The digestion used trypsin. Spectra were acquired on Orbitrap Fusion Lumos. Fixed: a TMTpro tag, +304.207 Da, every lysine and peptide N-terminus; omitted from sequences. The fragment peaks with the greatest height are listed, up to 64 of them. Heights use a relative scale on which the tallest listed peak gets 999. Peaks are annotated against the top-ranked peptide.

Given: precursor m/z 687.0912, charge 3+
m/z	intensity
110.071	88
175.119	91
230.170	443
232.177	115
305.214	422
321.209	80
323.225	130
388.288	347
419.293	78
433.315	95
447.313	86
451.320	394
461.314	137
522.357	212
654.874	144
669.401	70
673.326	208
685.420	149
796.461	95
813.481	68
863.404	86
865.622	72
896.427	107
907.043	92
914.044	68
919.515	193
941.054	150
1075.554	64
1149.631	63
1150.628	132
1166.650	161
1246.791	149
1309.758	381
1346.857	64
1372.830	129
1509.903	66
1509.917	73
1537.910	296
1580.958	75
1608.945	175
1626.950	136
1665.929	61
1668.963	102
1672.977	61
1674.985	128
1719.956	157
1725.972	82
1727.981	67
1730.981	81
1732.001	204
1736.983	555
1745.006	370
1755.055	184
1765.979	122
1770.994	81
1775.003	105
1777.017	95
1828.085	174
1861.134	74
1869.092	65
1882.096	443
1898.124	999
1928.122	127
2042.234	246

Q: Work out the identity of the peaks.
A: whole tag (305.214); b2^2+ (447.313); y1 (451.320); b1 (461.314); y2 (522.357); y3 (685.420); y4 (813.481); a2 (865.622); y7-17 (1149.631); y7 (1166.650); b5 (1246.791); a7 (1509.917); b7 (1537.910); a8 (1580.958); b8 (1608.945)

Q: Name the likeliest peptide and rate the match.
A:
1. RKPQQQYAK (very high, 99%)

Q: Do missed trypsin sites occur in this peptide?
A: 1, after R1.

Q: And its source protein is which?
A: Thioredoxin-related transmembrane protein 1 (Tmx1, Q8VBT0), residues 212 to 220.

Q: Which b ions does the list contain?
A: b1, b2, b5, b7 and b8.

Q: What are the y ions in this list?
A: y1, y2, y3, y4 and y7.